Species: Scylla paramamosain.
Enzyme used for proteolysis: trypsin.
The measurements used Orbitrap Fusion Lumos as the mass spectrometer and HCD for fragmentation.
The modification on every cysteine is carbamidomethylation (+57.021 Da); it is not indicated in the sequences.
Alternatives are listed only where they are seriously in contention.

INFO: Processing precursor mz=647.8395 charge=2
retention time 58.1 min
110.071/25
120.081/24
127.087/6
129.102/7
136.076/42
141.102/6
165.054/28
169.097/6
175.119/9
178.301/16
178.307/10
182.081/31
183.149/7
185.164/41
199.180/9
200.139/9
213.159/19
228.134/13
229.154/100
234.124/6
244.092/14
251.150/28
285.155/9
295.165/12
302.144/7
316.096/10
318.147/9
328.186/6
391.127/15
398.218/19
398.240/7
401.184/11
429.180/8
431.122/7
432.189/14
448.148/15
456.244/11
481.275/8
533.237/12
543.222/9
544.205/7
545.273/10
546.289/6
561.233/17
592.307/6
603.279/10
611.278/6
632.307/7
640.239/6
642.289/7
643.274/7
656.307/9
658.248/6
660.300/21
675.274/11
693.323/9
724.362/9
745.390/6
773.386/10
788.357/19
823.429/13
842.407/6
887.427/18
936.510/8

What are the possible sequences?
LVDQM(+15.99)GLNLIY
P(correct): 0.99

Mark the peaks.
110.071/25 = unknown
120.081/24 = unknown
127.087/6 = unknown
129.102/7 = unknown
136.076/42 = immonium Y
141.102/6 = unknown
165.054/28 = unknown
169.097/6 = unknown
175.119/9 = unknown
178.301/16 = unknown
178.307/10 = unknown
182.081/31 = y(1)
183.149/7 = unknown
185.164/41 = a(2)
199.180/9 = unknown
200.139/9 = unknown
213.159/19 = b(2)
228.134/13 = unknown
229.154/100 = unknown
234.124/6 = unknown
244.092/14 = unknown
251.150/28 = unknown
285.155/9 = internal GLN
295.165/12 = y(2)
302.144/7 = unknown
316.096/10 = unknown
318.147/9 = internal M(+15.99)GL
328.186/6 = b(3)
391.127/15 = internal DQM(+15.99)
398.218/19 = unknown
398.240/7 = internal GLNL
401.184/11 = unknown
429.180/8 = unknown
431.122/7 = unknown
432.189/14 = internal M(+15.99)GLN
448.148/15 = internal DQM(+15.99)G
456.244/11 = b(4)
481.275/8 = unknown
533.237/12 = unknown
543.222/9 = unknown
544.205/7 = unknown
545.273/10 = unknown
546.289/6 = unknown
561.233/17 = unknown
592.307/6 = unknown
603.279/10 = b(5)
611.278/6 = unknown
632.307/7 = a(6)
640.239/6 = unknown
642.289/7 = b(6)-H2O
643.274/7 = b(6)-NH3
656.307/9 = unknown
658.248/6 = unknown
660.300/21 = b(6)
675.274/11 = unknown
693.323/9 = unknown
724.362/9 = unknown
745.390/6 = a(7)
773.386/10 = b(7)
788.357/19 = unknown
823.429/13 = b(8)-CH4SO
842.407/6 = unknown
887.427/18 = b(8)
936.510/8 = b(9)-CH4SO

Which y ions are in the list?
y1 and y2.

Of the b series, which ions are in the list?
b2, b3, b4, b5, b6, b7 and b8.